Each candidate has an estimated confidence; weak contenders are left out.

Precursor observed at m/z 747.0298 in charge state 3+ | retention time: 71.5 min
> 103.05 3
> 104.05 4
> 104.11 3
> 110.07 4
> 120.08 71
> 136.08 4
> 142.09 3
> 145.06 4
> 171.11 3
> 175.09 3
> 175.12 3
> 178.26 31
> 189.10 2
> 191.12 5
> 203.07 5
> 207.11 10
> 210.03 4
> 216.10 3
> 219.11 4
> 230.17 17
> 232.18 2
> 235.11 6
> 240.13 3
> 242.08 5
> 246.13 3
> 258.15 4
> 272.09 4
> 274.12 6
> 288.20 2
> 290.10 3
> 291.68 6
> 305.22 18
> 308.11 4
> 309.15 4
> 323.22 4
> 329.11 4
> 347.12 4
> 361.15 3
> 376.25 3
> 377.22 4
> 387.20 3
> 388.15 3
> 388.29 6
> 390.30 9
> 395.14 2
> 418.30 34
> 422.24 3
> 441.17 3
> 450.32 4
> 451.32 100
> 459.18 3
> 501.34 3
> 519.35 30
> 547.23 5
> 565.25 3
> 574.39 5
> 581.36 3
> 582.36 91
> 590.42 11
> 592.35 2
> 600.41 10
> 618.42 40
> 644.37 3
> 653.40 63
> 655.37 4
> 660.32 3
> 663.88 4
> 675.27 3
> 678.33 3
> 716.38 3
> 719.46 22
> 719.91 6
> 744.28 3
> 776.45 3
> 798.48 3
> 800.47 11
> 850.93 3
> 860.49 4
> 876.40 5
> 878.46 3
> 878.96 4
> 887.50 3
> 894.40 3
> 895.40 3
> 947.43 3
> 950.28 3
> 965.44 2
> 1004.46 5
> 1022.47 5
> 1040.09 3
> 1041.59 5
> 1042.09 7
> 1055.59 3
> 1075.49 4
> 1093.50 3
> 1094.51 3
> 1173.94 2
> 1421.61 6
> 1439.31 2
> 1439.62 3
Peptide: LGSFC(cam)LSEAGAGSDSFAMK(tmtpro)
Certainty: 99%
Other candidates: n/a
Mods: carbamidomethylation on C5 and a TMTpro tag on K19; Formula: C90[13C]7H152N22[15N]2O32S2; Precursor mass error: +2.4 ppm; Share of listed intensity explained: 58%; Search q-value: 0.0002; Precursor neutral mass: 2238.068 Da; Order not fixed by the main ion series: L1-G2, F4-C5, S7-E8, G12-D14
Peak identities: 451.32 (y1); 582.36 (y2); 120.08 (imm F); 653.40 (y3); 305.22 (whole tag); 800.47 (y4); 207.11 (internal-SF-CO); 235.11 (internal-SF); 291.68 (y2^2); 274.12 (internal-C(cam)L); 1421.61 (b15-H2O); 876.40 (b8-H2O); 1022.47 (b10); 1004.46 (b10-H2O); 547.23 (b5-H2O); 203.07 (internal-SD); 191.12 (internal-FA-CO); 272.09 (internal-SDS-H2O); 258.15 (b3); 347.12 (internal-GSDS); 219.11 (internal-FA); 145.06 (internal-GS); 104.05 (imm M); 308.11 (internal-FC(cam)); 1075.49 (b11-H2O); 1094.51 (b11 M+1); 171.11 (b2); 660.32 (b6-H2O); 947.43 (b9-H2O); 240.13 (b3-H2O); 246.13 (internal-C(cam)L-CO); 387.20 (b4-H2O); 1093.50 (b11); 1439.62 (b15); 565.25 (b5); 361.15 (internal-C(cam)LS); 290.10 (internal-SDS); 216.10 (internal-AGS); 678.33 (b6); 895.40 (b8 M+1); 894.40 (b8); 887.50 (y5); 965.44 (b9); 395.14 (internal-SFC(cam))

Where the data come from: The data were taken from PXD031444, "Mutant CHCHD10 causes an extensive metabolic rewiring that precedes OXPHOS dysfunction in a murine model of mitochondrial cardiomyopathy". Source species: Mus musculus. Recorded for this sample: material: heart. Protease for the digest: trypsin. Instrument: Orbitrap Fusion Lumos (fragmentation by HCD).